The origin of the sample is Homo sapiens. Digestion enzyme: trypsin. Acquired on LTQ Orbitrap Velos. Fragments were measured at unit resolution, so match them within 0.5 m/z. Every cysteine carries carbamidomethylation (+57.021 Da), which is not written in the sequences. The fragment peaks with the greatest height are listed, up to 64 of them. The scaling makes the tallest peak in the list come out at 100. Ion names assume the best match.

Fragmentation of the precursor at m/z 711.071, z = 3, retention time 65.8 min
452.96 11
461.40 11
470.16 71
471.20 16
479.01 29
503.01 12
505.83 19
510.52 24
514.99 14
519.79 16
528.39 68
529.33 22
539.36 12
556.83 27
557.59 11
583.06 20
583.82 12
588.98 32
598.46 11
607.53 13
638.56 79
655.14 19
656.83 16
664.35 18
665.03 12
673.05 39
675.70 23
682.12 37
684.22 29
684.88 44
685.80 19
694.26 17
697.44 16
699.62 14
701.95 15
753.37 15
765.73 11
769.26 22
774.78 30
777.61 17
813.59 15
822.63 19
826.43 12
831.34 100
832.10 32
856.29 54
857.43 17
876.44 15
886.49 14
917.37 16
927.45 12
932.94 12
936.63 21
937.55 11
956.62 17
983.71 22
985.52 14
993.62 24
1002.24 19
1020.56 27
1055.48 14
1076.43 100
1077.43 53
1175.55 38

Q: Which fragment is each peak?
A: 470.16 (y4); 769.26 (y6); 856.29 (y7); 1076.43 (y9); 1175.55 (y10); 1055.48 (b9); 528.39 (b9++); 556.83 (b10++); 638.56 (b11++); 682.12 (b12++); 774.78 (b13++); 831.34 (b14++); 936.63 (b16++); 927.45 (b16-H2O++); 471.20 (y4 13C); 857.43 (y7 13C); 1077.43 (y9 13C)

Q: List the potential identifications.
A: KRDVVETQVGYSWLPLLK [99%]

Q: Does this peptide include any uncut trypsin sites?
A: Cleavage did not occur after K1 and R2; the total is 2.

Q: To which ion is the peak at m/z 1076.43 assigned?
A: The ion observed at m/z 1076.43 is y9. It represents the last 9 residues (GYSWLPLLK), charge 1+.

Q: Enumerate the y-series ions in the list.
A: y4, y6, y7, y9 and y10.

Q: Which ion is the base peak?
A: That's b14++ at m/z 831.34, in other words the first 14 residues (KRDVVETQVGYSWL), charge 2+.